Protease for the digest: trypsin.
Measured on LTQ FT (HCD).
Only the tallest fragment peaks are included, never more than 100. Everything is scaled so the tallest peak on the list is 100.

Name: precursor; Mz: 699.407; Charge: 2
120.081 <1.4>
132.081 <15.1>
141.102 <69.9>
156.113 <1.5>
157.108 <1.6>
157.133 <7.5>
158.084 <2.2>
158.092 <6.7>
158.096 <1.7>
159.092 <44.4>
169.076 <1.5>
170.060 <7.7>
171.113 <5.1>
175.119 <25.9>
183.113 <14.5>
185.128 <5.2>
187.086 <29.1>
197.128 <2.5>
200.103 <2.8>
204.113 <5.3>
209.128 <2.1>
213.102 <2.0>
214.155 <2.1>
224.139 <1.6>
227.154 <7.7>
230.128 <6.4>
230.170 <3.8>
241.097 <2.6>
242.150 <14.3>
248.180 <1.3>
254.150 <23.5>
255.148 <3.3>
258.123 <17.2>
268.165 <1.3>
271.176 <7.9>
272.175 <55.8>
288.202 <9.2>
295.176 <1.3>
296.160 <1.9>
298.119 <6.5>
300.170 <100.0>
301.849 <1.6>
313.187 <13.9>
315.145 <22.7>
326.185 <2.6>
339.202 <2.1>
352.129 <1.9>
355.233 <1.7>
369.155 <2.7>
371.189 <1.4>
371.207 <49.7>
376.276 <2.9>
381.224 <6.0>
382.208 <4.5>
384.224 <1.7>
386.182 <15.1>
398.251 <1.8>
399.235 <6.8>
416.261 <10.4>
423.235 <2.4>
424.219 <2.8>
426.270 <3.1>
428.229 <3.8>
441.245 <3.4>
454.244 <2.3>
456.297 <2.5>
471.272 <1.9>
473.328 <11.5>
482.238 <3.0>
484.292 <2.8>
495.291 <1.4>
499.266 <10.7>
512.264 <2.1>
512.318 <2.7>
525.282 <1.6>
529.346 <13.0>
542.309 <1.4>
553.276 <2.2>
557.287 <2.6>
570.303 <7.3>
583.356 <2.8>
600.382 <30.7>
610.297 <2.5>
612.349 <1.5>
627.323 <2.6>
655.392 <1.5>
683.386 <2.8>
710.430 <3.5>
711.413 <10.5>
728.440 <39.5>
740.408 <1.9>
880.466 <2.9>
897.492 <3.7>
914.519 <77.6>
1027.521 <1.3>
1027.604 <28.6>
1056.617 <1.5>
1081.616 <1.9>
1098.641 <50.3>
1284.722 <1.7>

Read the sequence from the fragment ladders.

Since the precursor at m/z 699.407 has charge 2+, its neutral mass is 1396.799 Da.

y fragments, read from the C-terminus, starting with one water and one proton (19.018):
y1 175.119: +156.101 = R
y2 288.202: +113.083 = L/I
y3 416.261: +128.059 = Q
y4 529.346: +113.085 = L/I
y5 600.382: +71.036 = A
y6 728.440: +128.058 = Q
y7 914.519: +186.079 = W
y8 1027.604: +113.085 = L/I
y9 1098.641: +71.037 = A
y10 1284.722: +186.081 = W
Final y -> MH+: 113.08 = L/I

b series, reading in from the N-terminus, initial value a proton (1.007):
b2 300.170: +299.163 = a gap, perhaps L/I + W
b3 371.207: +71.037 = A
b4 484.292: +113.085 = L/I

Assigned peptide LWAIWQALQIR, theoretical mass 1396.798 Da. These steps cannot tell L from I.

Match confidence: 99%
Fragment annotation: 300.170 is b2, 914.519 is y7, 272.175 is a2, 1098.641 is y9, 371.207 is b3, 159.092 is imm W, 728.440 is y6, 600.382 is y5, 1027.604 is y8, 175.119 is y1, 315.145 is internal WQ, 258.123 is internal WA, 386.182 is internal WQA, 242.150 is internal LQ, 313.187 is internal QAL, 529.346 is y4, 499.266 is internal AIWQ, 711.413 is y6-NH3, 416.261 is y3, 288.202 is y2, 271.176 is y2-NH3, 157.133 is internal AI-CO, 399.235 is y3-NH3, 158.092 is y1-NH3, 230.128 is internal WA-CO, 185.128 is internal AI, 428.229 is internal IWQ, 897.492 is y7-NH3, 441.245 is internal QALQ, 426.270 is internal ALQI, 200.103 is internal QA, 583.356 is y5-NH3, 484.292 is b4, 512.318 is y4-NH3, 557.287 is internal WAIW, 456.297 is a4, 214.155 is internal LQ-CO, 1081.616 is y9-NH3, 398.251 is y3-H2O, 355.233 is internal LQI, 1284.722 is y10, 157.108 is y1-H2O